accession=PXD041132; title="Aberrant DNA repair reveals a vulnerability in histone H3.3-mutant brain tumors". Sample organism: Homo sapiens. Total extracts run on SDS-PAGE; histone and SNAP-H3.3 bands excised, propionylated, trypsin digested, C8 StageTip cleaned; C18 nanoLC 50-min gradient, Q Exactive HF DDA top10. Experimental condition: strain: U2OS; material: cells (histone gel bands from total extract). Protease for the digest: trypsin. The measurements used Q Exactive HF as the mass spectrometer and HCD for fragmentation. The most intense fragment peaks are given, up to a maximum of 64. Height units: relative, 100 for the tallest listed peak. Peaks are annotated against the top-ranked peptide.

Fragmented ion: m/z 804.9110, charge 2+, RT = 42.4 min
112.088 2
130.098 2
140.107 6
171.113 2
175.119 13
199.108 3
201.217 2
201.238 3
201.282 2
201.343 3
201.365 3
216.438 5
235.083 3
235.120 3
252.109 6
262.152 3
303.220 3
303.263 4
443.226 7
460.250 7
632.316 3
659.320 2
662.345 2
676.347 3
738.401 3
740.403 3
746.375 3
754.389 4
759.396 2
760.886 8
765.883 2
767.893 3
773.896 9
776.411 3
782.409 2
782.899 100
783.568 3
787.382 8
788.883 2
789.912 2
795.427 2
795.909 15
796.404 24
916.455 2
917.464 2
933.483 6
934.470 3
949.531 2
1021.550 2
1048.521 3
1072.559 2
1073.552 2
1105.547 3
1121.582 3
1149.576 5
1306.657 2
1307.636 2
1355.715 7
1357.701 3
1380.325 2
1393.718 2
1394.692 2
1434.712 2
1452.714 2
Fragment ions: 175.119 y1, 262.152 y2, 460.250 y4, 933.483 y8, 662.345 y11++, 754.389 y13++, 199.108 b2, 676.347 b6, 1048.521 b9, 1149.576 b10, 1434.712 b13, 443.226 y4-NH3, 916.455 y8-NH3, 1072.559 y9-NH3, 1306.657 y11-NH3, 659.320 b6-NH3, 787.382 b7-NH3, 171.113 a2, 1121.582 a10, 795.909 precursor-H2O++, 796.404 precursor-NH3++, 112.088 imm(R-NH3)
Top candidate: TPSSFRQPFTPTSR - almost certain
PTMs: none | Matched intensity: 35% | Bond coverage: 8 of 13 | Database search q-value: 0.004 | Species: Homo sapiens | Neutral mass: 1607.807 Da | Order not shown by the fragments: S4-R6, Q7-F9, P11-T12